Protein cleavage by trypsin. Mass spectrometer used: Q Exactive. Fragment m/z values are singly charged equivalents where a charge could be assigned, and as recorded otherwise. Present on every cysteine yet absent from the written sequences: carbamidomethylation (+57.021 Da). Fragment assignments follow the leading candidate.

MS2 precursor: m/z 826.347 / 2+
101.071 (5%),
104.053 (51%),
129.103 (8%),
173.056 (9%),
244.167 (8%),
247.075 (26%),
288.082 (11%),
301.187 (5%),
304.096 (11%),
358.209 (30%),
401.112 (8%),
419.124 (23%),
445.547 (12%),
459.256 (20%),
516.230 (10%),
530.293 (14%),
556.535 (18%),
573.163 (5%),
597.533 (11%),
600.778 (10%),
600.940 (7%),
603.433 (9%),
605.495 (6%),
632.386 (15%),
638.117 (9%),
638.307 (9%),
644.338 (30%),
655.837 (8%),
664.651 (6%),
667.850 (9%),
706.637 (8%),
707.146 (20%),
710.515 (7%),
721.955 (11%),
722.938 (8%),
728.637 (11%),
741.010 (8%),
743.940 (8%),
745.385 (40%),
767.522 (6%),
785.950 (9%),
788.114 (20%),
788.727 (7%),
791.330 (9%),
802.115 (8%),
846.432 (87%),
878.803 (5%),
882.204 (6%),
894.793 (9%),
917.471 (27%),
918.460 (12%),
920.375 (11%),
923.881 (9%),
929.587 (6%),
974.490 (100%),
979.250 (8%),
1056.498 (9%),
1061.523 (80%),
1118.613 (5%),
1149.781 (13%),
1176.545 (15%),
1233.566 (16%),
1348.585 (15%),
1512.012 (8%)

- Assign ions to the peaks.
  y2+ at 244.167 | y3+ at 301.187 | y4+ at 358.209 | y5+ at 459.256 | y6+ at 530.293 | y7+ at 644.338 | y8+ at 745.385 | y9+ at 846.432 | y10+ at 917.471 | y11+ at 974.490 | y12+ at 1061.523 | y13+ at 1176.545 | y14+ at 1233.566 | y15+ at 1348.585 | b2+ at 173.056 | b3+ at 304.096 | b4+ at 419.124 | y1-H2O+ at 129.103 | b4-H2O+ at 401.112 | b6-H2O+ at 573.163 | internal DM at 247.075 | internal DGD at 288.082 | imm(M) at 104.053

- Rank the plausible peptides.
  GDMDGDSGATTNATGGPK
Estimated confidence: near certain, 99%

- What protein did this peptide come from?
  PAB1-binding protein 1 (PBP1, Q57UZ7), residues 528 to 545.